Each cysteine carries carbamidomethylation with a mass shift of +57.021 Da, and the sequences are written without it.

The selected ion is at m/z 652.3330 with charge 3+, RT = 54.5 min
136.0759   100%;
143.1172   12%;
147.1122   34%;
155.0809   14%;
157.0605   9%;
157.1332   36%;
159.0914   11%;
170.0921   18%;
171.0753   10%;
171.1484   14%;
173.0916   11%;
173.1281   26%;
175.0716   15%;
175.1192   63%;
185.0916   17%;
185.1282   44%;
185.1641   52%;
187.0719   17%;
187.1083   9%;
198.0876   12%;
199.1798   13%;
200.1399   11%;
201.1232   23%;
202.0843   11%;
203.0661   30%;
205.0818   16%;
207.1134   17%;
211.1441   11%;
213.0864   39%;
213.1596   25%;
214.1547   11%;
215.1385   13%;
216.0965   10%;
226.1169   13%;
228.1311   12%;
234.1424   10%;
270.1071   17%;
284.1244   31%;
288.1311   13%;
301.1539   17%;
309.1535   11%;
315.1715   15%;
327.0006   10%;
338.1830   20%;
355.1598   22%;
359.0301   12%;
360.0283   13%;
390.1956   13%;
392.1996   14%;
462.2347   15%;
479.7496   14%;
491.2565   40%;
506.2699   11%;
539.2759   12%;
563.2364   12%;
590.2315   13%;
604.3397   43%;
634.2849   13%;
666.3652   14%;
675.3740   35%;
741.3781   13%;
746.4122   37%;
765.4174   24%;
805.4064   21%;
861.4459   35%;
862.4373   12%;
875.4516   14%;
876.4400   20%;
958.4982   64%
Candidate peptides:
* LVTAYYTGQPDAAISTQR 0.90
Mods: none
Formula: C86H135N23O29
Calculated monoisotopic mass: 1953.9796 Da
Error: -1.2 ppm
Explained intensity: 38%
Backbone bonds with an ion: 8 of 17
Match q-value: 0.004
Residues whose order the peaks leave open: L1-V2, T3-Q9, S15-Q17
Peak labels:
  136.0759 Y immonium
  175.1192 y1
  185.1641 a2
  213.1596 b2
  284.1244 PDA internal
  355.1598 PDAA internal
  479.7496 y9++
  491.2565 y4
  604.3397 y5
  675.3740 y6
  746.4122 y7
  861.4459 y8
  958.4982 y9

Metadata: Digest: trypsin. Measured on Q Exactive (HCD).